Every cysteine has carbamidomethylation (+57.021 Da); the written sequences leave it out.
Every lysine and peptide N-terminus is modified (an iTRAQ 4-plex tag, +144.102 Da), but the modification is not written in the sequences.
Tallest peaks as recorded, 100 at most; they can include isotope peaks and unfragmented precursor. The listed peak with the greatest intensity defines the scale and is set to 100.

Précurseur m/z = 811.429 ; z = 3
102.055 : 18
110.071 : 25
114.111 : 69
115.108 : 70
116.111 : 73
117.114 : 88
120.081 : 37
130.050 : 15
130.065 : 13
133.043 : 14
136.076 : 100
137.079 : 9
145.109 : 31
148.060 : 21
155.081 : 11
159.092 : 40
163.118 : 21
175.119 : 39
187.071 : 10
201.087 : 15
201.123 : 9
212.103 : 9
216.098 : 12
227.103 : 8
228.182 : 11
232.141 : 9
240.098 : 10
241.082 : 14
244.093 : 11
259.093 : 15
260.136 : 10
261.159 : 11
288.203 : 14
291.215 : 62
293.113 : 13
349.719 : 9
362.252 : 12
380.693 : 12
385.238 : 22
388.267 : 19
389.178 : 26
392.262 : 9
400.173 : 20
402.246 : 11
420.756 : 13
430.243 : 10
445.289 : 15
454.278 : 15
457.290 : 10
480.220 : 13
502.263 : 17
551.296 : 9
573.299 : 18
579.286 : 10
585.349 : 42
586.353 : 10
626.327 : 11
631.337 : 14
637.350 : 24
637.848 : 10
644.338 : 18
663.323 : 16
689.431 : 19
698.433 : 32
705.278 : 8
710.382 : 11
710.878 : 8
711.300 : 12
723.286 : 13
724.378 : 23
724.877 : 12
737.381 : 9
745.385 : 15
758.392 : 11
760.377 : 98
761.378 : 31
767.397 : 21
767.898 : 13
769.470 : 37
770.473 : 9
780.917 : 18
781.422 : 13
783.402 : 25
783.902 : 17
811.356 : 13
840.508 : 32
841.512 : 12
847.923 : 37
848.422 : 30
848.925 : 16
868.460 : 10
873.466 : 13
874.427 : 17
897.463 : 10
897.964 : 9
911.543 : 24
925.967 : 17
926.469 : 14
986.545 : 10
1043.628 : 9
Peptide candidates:
1. VVNQLAAAYEQDLLPGGCTLR (99%)
Mods: only the fixed ones
Elemental formula: C103[13C]3H174N29[15N]O33S
Calculated mass: 2431.2651 Da
Explained intensity: 45%
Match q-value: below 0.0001
Source protein: Mitochondrial disaggregase (Clpb, Q60649)
Protein positions: 600-620
Species: Mus musculus
Measured neutral mass: 2431.265 Da
Residues whose order the peaks leave open: V1-N3, Y9-Q11, G16-T19
Identified fragments:
  175.119 y1+
  288.203 y2+
  663.323 y6+
  760.377 y7+
  380.693 y7++
  873.466 y8+
  986.545 y9+
  551.296 y10++
  457.290 b3+
  585.349 b4+
  698.433 b5+
  769.470 b6+
  840.508 b7+
  911.543 b8+
  212.103 int. PGG
  102.055 immonium E
  133.043 immonium C(cam)
  136.076 immonium Y
  145.109 intact tag
  114.111 reporter
  115.108 reporter
  116.111 reporter
  117.114 reporter
  137.079 immonium Y isotope
  586.353 b4+ isotope
  761.378 y7+ isotope
  770.473 b6+ isotope
  841.512 b7+ isotope

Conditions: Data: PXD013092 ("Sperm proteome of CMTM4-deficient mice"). Sample source (organism): Mus musculus. Experimental condition: material: sperm; itraq mix: Cmtm4 knockout and wild type. Proteolysis was carried out with trypsin. MS/MS acquired on Q Exactive.